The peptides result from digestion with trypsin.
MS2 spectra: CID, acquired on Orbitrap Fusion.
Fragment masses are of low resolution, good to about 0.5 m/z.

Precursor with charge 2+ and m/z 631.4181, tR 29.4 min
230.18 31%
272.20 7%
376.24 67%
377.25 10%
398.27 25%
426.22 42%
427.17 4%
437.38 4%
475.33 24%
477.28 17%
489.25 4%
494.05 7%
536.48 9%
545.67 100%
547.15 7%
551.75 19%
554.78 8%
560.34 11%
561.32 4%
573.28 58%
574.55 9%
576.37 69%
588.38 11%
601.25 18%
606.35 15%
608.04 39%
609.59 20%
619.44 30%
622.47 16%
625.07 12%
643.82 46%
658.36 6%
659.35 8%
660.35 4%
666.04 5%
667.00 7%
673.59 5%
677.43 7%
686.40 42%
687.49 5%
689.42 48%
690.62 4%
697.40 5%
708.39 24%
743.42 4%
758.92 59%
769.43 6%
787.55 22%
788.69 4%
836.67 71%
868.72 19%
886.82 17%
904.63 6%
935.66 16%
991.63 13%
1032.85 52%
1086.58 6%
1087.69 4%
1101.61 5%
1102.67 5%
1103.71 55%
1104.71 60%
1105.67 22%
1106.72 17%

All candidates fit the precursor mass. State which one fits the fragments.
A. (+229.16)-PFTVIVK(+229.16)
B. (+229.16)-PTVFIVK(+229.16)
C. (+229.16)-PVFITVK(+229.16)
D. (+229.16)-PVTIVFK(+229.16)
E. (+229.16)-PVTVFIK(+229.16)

C
Count of matched b and y ions: 8 for A, 6 for B, 11 for C, 6 for D and 6 for E.

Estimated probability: 99%
Explained peaks:
ion	m/z
y1	376.24
y2	475.33
y3	576.37
y4	689.42
y5	836.67
y6	935.66
b2	426.22
b3	573.28
b4	686.40
b5	787.55
b5-H2O	769.43
a2	398.27
a4	658.36
precursor-H2O^2	622.47
y1 isotope	377.25
b2 isotope	427.17
b4 isotope	687.49
b5 isotope	788.69